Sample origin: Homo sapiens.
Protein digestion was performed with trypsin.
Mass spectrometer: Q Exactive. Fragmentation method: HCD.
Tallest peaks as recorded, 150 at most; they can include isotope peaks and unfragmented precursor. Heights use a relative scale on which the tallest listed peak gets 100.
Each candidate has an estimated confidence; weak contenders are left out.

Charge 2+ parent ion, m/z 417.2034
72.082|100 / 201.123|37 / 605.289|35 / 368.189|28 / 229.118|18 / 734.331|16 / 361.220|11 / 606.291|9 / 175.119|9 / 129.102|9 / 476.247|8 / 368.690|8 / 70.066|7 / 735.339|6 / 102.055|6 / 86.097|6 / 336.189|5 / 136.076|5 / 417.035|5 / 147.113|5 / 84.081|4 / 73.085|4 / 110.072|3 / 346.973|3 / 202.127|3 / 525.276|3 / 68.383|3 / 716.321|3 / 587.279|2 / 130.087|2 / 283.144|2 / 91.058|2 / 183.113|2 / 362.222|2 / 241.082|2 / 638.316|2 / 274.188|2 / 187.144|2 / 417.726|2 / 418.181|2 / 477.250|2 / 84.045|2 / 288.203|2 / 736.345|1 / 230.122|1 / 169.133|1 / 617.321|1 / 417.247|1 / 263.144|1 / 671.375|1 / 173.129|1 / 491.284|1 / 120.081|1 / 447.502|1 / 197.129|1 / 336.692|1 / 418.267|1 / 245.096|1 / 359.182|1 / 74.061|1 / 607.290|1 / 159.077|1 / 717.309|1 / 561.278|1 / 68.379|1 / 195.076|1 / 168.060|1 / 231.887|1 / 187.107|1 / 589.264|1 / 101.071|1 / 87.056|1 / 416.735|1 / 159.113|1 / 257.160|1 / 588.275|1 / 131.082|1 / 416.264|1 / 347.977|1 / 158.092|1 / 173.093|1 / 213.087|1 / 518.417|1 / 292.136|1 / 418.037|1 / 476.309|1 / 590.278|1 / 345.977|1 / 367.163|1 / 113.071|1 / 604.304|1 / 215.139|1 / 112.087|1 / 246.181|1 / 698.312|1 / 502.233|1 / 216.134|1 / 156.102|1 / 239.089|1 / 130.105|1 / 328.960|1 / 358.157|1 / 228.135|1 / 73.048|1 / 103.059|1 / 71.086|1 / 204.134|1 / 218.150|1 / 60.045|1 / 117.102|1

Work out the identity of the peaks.
60.045 S immonium | 72.082 V immonium | 73.085 V immonium isotope | 84.045 E-H2O immonium | 102.055 E immonium | 103.059 E immonium isotope | 112.087 R-NH3 immonium | 158.092 y1-NH3 | 159.113 SV-CO internal | 175.119 y1 | 187.107 SV internal | 201.123 a2 | 202.127 a2 isotope | 229.118 b2 | 230.122 b2 isotope | 257.160 y2-NH3 | 274.188 y2 | 358.157 b3 | 361.220 y3 | 362.222 y3 isotope | 476.247 y4 | 477.250 y4 isotope | 587.279 y5-H2O | 605.289 y5 | 606.291 y5 isotope | 607.290 y5 2nd isotope | 716.321 y6-H2O | 717.309 y6-NH3 | 734.331 y6 | 735.339 y6 isotope | 736.345 y6 2nd isotope

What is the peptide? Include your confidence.
VEEN[Deamidated]SVR
Match probability: 0.99

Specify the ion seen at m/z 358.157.
The ion b3 accounts for m/z 358.157: the first 3 residues (VEE), charge 1+.

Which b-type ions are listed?
b2 and b3.

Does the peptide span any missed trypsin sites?
No site was missed.

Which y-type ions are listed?
y1, y2, y3, y4, y5 and y6.